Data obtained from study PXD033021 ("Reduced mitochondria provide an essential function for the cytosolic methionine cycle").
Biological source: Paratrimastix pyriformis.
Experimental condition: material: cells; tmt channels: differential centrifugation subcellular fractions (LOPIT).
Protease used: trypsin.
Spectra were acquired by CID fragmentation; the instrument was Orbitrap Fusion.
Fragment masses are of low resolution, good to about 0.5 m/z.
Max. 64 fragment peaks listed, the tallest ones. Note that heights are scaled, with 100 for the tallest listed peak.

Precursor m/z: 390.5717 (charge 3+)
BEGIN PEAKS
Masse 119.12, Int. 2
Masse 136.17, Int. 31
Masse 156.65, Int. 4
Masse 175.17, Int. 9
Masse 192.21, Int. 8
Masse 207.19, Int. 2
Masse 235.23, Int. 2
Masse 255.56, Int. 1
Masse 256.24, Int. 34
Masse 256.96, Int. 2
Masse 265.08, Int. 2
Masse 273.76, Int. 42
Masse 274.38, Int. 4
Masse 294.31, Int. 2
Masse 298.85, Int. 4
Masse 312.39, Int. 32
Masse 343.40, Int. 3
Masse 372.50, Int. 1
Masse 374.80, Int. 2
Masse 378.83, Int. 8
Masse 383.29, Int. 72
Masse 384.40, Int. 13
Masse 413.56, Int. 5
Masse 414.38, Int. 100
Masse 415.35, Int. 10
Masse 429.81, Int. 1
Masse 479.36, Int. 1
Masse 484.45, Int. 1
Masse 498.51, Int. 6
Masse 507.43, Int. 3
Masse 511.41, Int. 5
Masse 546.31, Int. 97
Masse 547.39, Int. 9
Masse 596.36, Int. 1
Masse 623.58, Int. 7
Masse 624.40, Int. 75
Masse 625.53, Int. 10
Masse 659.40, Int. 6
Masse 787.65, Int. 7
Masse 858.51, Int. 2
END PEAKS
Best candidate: [+229.1629]-LAPLYAHR [0.99]
Modifications: a TMT 6/10/11-plex tag on the N-terminus
Chemical formula: C52[13C]4H89N14[15N]O12
Theoretical neutral mass: 1168.6920 Da
Mass error: +1.1 ppm
Share of listed intensity explained: 91%
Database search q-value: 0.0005
Species: Paratrimastix pyriformis
Specificity: one end was not made by the enzyme
Order taken from the database: none
Fragment assignments:
175.17,y1+
312.39,y2+
156.65,y2++
383.29,y3+
192.21,y3++
546.31,y4+
273.76,y4++
659.40,y5+
378.83,y6++
343.40,b1+
511.41,b3+
256.24,b3++
624.40,b4+
787.65,b5+
858.51,b6+
498.51,b7++
414.38,b2+ or y7++
136.17,imm Y
384.40,y3+ M+1
547.39,y4+ M+1
625.53,b4+ M+1